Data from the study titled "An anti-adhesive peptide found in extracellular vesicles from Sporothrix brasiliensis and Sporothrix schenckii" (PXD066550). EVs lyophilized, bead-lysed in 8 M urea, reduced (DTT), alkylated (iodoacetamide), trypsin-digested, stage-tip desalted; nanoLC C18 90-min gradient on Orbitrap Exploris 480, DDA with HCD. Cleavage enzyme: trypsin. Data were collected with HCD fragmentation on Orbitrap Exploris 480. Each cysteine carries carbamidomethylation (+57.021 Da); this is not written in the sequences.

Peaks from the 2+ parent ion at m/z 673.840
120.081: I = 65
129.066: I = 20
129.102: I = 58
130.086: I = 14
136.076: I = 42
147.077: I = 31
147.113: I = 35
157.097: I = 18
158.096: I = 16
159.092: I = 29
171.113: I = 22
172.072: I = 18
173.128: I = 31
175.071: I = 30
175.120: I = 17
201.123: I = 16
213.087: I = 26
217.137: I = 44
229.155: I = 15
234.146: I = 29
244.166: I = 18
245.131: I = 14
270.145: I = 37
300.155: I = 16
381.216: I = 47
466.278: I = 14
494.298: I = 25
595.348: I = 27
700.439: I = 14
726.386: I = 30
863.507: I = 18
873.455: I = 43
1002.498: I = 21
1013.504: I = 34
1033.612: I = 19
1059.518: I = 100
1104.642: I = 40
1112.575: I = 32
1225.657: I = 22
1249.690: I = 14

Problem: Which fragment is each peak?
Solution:
1059.518: y9
120.081: Imm-F
129.102: y1-H2O
381.216: y3
873.455: y7
270.145: b3-H2O
147.113: y1
173.128: int. SI-CO
147.077: a2
726.386: y6
175.071: b2
234.146: y2
595.348: y5
494.298: y4
171.113: int. IG
1002.498: y8
201.123: int. SI
300.155: int. IGE
130.086: y1-NH3

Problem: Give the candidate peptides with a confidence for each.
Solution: SSIGEFMTLFSK (0.99)

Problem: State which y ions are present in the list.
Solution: y1, y2, y3, y4, y5, y6, y7, y8 and y9.

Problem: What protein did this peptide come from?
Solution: Synaptobrevin homolog YKT6 (YKT6, A0ABP0DYC0, Sporothrix epigloea), residues 36 to 47.

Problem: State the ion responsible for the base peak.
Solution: m/z 1059.518 is due to y9, that is, the last 9 residues (GEFMTLFSK), charge 1+.

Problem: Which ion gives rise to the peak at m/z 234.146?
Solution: Identity of m/z 234.146: y2 - the last 2 residues (SK), charge 1+.